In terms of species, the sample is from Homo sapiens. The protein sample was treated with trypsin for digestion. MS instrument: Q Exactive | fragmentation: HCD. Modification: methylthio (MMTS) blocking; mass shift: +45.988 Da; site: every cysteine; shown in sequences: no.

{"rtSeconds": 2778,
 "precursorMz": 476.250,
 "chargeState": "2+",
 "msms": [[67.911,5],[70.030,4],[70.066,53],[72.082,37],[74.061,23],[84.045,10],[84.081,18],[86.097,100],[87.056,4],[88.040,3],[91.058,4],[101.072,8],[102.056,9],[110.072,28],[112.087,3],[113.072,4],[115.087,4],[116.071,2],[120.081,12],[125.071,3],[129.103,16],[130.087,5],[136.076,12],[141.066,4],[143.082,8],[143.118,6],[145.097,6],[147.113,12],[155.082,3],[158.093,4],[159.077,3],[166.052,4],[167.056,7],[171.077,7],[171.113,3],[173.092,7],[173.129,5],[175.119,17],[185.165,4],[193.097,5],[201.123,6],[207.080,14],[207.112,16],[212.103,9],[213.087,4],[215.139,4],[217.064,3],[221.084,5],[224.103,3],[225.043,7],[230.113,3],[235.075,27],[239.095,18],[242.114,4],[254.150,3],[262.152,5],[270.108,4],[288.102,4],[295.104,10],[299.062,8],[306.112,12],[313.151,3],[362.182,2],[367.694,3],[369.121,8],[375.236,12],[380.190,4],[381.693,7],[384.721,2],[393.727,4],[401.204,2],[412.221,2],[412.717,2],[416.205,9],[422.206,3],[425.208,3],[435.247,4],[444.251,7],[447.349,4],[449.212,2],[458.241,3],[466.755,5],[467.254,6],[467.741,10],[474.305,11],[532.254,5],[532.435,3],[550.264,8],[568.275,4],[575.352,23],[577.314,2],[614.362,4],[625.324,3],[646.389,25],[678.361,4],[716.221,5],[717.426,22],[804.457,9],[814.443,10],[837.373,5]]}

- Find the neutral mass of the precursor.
  950.485 Da; that is (m/z − 1.00728) times 2.

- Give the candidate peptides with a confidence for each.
  M[Oxidation]SAATVLSR
Probability correct: 99%
Competing matches: nothing close

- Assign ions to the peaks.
  72.082: immonium V | 74.061: immonium T | 86.097: immonium L/I | 112.087: immonium R-NH3 | 158.093: y1-NH3 | 171.077: b2-CH4SO | 175.119: y1 | 207.080: a2 | 212.103: internal SAA-H2O | 217.064: b2-H2O | 230.113: internal SAA | 235.075: b2 | 242.114: b3-CH4SO | 262.152: y2 | 288.102: b3-H2O | 306.112: b3 | 313.151: b4-CH4SO | 375.236: y3 | 393.727: y8-H2O++ | 444.251: precursor-CH4SO++ | 467.741: precursor-NH3++ | 474.305: y4 | 575.352: y5 | 646.389: y6 | 717.426: y7 | 804.457: y8

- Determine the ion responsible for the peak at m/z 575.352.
  m/z 575.352 is due to y5, that is, the last 5 residues (TVLSR), charge 1+.

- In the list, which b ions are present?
  b2 and b3.

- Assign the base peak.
  At m/z 86.097 the ion is immonium L/I, which denotes the immonium ion of leucine or isoleucine.